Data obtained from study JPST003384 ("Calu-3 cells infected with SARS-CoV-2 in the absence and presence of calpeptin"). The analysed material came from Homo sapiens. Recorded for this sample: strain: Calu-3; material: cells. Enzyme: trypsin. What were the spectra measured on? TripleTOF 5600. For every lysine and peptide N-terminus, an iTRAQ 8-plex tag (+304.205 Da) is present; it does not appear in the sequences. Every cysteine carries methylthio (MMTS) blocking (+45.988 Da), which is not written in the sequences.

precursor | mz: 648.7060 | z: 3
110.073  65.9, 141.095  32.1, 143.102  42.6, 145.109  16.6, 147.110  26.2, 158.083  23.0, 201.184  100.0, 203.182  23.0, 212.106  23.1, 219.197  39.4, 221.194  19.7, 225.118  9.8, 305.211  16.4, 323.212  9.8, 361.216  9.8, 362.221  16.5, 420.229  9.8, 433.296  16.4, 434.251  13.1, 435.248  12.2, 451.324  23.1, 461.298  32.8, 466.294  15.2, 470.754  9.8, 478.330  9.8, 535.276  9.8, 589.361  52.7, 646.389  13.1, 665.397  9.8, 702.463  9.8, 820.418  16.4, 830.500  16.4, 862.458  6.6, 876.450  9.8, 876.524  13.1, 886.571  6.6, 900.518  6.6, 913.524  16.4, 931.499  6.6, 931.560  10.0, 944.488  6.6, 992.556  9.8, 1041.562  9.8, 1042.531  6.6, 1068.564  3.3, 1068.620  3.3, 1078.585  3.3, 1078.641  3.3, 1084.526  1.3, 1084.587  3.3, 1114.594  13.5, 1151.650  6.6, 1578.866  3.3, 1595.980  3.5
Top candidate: GVQLQTHPNVDK
Confidence: 95%
Modified residues: only the fixed ones
Monoisotopic mass: 1943.1050 Da
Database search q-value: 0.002
Neutral mass: 1943.096 Da
Order taken from the database: G1-V2, L4-Q5, P8-D11
Assignments:
110.073  65.9 H immonium, 141.095  32.1 none, 143.102  42.6 none, 145.109  16.6 none, 147.110  26.2 none, 158.083  23.0 none, 201.184  100.0 none, 203.182  23.0 none, 212.106  23.1 none, 219.197  39.4 none, 221.194  19.7 none, 225.118  9.8 none, 305.211  16.4 cleaved tag, 323.212  9.8 none, 361.216  9.8 none, 362.221  16.5 none, 420.229  9.8 none, 433.296  16.4 none, 434.251  13.1 none, 435.248  12.2 none, 451.324  23.1 y1+, 461.298  32.8 b2+, 466.294  15.2 none, 470.754  9.8 none, 478.330  9.8 none, 535.276  9.8 none, 589.361  52.7 b3+, 646.389  13.1 none, 665.397  9.8 none, 702.463  9.8 none, 820.418  16.4 none, 830.500  16.4 b5+, 862.458  6.6 none, 876.450  9.8 none, 876.524  13.1 y5+, 886.571  6.6 none, 900.518  6.6 none, 913.524  16.4 b6-H2O+, 931.499  6.6 none, 931.560  10.0 b6+, 944.488  6.6 none, 992.556  9.8 none, 1041.562  9.8 none, 1042.531  6.6 none, 1068.564  3.3 none, 1068.620  3.3 b7+, 1078.585  3.3 none, 1078.641  3.3 none, 1084.526  1.3 none, 1084.587  3.3 none, 1114.594  13.5 y7+, 1151.650  6.6 none, 1578.866  3.3 none, 1595.980  3.5 none